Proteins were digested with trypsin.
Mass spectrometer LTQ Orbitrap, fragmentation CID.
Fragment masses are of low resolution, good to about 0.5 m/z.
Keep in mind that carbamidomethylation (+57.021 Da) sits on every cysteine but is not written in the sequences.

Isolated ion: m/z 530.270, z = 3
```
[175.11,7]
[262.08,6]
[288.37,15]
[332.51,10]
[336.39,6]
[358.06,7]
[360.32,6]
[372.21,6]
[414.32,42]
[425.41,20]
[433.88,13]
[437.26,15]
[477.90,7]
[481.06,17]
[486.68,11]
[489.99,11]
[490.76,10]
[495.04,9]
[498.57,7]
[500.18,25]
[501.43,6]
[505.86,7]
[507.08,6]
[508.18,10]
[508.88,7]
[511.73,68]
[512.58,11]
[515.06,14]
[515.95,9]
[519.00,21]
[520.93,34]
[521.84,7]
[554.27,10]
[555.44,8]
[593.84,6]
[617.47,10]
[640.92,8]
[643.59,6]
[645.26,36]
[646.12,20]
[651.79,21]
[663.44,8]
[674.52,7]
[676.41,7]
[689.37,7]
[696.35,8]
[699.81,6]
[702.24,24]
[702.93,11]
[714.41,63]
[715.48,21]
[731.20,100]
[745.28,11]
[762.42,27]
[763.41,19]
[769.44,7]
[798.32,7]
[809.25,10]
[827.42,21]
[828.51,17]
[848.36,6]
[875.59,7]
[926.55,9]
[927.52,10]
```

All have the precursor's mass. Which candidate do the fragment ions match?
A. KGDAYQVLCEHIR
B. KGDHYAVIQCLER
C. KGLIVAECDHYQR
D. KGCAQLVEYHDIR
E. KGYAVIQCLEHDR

KGDAYQVLCEHIR, labeled A. Totals of matched b and y ions: 18 for A, 8 for B, 6 for C, 7 for D and 4 for E.

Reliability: high, 99%
Explained peaks: y1 (175.11), y2 (288.37), b6++ (332.51), b4 (372.21), y6++ (414.32), y3 (425.41), y4 (554.27), y10++ (645.26), b11++ (651.79), b6 (663.44), y5-H2O (696.35), y5 (714.41), y5 isotope (715.48), y12++ (731.20), b7 (762.42), y6 (827.42), b8 (875.59), y7 (926.55)